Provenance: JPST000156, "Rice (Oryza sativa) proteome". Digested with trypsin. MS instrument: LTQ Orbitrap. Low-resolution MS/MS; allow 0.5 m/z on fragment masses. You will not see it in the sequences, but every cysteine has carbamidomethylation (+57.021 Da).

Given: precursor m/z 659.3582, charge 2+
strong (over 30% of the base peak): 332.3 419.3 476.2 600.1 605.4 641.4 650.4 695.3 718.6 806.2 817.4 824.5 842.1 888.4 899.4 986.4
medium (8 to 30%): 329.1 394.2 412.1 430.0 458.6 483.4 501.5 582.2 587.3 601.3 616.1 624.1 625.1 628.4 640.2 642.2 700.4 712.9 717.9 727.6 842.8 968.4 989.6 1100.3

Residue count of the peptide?
14 residues in total.

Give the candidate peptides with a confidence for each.
  GTASIAVLEGSNAK (99%)

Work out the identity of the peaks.
y3 (332.3); b5-H2O (412.1); y4 (419.3); b5 (430.0); y5 (476.2); b6-H2O (483.4); b7-H2O (582.2); y6-H2O (587.3); b7 (600.1); b7 isotope (601.3); y6 (605.4); p-H2O++ (650.4); b8-H2O (695.3); y7 (718.6); y8 (817.4); b9-H2O (824.5); b9 (842.1); y9 (888.4); b10 (899.4); b11-H2O (968.4); b11 (986.4); b12 (1100.3)

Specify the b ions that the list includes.
b5, b7, b9, b10, b11 and b12.

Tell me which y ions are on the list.
y3, y4, y5, y6, y7, y8 and y9.